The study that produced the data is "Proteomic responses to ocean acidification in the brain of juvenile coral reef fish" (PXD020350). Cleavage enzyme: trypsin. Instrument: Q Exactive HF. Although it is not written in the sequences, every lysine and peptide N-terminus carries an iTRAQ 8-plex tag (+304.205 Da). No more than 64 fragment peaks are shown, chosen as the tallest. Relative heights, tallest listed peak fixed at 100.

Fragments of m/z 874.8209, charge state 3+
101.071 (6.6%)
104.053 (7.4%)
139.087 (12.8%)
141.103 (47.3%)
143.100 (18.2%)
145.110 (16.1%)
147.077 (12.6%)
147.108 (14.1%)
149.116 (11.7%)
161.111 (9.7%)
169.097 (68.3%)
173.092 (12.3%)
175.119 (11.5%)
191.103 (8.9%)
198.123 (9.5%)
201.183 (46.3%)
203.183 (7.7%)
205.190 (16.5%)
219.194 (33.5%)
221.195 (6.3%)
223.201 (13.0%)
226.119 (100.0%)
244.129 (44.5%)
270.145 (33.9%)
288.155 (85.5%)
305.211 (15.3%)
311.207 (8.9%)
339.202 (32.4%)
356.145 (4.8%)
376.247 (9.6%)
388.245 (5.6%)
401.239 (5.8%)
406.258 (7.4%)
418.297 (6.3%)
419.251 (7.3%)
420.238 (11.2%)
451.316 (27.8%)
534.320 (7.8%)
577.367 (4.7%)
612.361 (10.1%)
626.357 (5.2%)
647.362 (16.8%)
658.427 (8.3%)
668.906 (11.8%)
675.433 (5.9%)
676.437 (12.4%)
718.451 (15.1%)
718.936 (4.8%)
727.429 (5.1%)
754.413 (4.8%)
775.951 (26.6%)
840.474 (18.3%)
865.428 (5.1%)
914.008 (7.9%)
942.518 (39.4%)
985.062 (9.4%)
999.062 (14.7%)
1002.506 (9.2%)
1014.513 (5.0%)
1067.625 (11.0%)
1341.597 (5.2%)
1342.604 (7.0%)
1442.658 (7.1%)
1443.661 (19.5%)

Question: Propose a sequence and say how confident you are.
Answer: TNKDGVLVDEFGLPQIPAT
Estimated confidence: almost certain, 99%

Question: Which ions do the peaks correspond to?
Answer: y2 (191.103) | y3 (288.155) | y4 (401.239) | y6 (626.357) | b1 (406.258) | b4 (1067.625) | b4²⁺ (534.320) | b6²⁺ (612.361) | b7²⁺ (668.906) | b9²⁺ (775.951) | b10²⁺ (840.474) | b11²⁺ (914.008) | b12²⁺ (942.518) | b13²⁺ (999.062) | y2-H2O (173.092) | y3-H2O (270.145) | int. LPQ (339.202) | Q immonium (101.071) | cleaved tag (305.211)

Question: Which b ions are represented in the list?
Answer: b1, b4, b6, b7, b9, b10, b11, b12 and b13.

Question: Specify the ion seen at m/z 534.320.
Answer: m/z 534.320 is due to b4²⁺, that is, the first 4 residues (TNKD), charge 2+.